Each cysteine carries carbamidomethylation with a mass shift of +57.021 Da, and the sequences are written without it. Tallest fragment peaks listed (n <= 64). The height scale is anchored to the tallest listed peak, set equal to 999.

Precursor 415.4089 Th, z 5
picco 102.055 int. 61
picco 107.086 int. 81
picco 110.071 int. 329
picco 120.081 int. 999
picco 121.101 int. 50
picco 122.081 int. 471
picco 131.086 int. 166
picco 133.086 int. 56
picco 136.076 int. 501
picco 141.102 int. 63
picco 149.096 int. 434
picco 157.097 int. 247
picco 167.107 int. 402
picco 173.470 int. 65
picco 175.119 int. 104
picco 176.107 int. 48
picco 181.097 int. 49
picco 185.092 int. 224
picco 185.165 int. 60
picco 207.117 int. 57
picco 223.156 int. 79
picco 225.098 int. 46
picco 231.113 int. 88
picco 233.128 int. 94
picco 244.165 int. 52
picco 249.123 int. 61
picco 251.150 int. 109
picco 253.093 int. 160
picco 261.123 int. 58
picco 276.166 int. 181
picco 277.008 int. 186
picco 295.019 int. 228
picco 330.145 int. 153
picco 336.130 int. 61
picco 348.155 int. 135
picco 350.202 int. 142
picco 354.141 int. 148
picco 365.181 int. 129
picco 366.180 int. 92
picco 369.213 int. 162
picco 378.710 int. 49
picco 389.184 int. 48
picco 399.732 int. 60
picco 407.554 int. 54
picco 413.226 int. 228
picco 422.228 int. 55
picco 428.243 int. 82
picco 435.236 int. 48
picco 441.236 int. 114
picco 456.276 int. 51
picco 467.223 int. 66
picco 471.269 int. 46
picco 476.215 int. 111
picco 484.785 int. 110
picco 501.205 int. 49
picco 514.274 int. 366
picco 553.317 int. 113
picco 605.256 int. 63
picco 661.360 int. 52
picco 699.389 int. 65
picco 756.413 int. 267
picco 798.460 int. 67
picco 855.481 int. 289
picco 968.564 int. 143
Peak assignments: y_1 175.119 | y_2 276.166 | y_3 413.226 | y_3++ 207.117 | y_4 514.274 | y_5 756.413 | y_5++ 378.710 | y_6 855.481 | y_6++ 428.243 | y_7 968.564 | y_7++ 484.785 | y_8++ 553.317 | y_8+++ 369.213 | y_9+++ 407.554 | y_10+++ 441.236 | b_2 185.092 | b_3 348.155 | b_4 476.215 | b_5 605.256 | b_3-H2O 330.145 | a_2 157.097 | internal-HL-CO 223.156 | internal-DH-CO 225.098 | internal-FT-H2O 231.113 | internal-PY-CO 233.128 | internal-FT 249.123 | internal-HL 251.150 | internal-DH 253.093 | internal-PY 261.123 | internal-TDH-H2O 336.130 | internal-TDH 354.141 | internal-DHL 366.180 | internal-PYQ 389.184 | internal-TDHL 467.223 | Imm-E 102.055 | Imm-H 110.071 | Imm-F 120.081 | Imm-Y 136.076
Interpretation: SPYQEFTDHLVK[GG]THTR 0.99
Modifications: a diglycine remnant of ubiquitin on K12; Elemental formula: C91H137N27O29; Calculated monoisotopic mass: 2072.0076 Da; Mass error: +0.3 ppm; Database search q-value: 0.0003; Taxon: Mus musculus; Order not fixed by the main ion series: S1-P2

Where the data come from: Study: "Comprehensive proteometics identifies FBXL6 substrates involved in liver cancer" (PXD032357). The sample was obtained from Mus musculus. Recorded for this sample: material: liver tissue; health: normal tissue. Digest: trypsin. Data were collected with HCD fragmentation on Orbitrap Fusion.